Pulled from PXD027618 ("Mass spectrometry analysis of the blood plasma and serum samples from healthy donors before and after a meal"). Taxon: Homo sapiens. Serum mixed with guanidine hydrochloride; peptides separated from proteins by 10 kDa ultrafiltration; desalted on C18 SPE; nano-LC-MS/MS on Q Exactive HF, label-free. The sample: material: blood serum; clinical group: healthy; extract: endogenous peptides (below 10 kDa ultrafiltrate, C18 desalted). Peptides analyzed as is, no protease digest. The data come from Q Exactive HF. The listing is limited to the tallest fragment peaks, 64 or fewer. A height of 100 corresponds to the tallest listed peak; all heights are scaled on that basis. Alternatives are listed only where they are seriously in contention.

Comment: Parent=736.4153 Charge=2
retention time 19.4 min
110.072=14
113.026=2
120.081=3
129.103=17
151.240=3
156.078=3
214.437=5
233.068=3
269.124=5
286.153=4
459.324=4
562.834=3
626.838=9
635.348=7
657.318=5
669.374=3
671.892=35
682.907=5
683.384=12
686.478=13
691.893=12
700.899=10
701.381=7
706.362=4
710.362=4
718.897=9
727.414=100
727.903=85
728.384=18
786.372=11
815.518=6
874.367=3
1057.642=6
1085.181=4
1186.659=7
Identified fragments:
b2-NH3+	269.124
b2+	286.153
y4+	459.324
b10-NH3++	626.838
b10++	635.348
b5+	657.318
y11++	671.892
b11-NH3++	683.384
y6+	686.478
b11++	691.893
precursor-H2O++	727.414
precursor-NH3++	727.903
b6+	786.372
y7+	815.518
y9+	1057.642
y10+	1186.659
Possible identities:
- ERELEEARKKLA [firm]
Chemical formula: C62H110N20O21
Monoisotopic mass: 1470.8154 Da
Precursor mass error: +0.4 ppm
Share of listed intensity explained: 73%
Bonds covered: 8 of 11
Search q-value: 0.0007
Observed mass: 1470.816 Da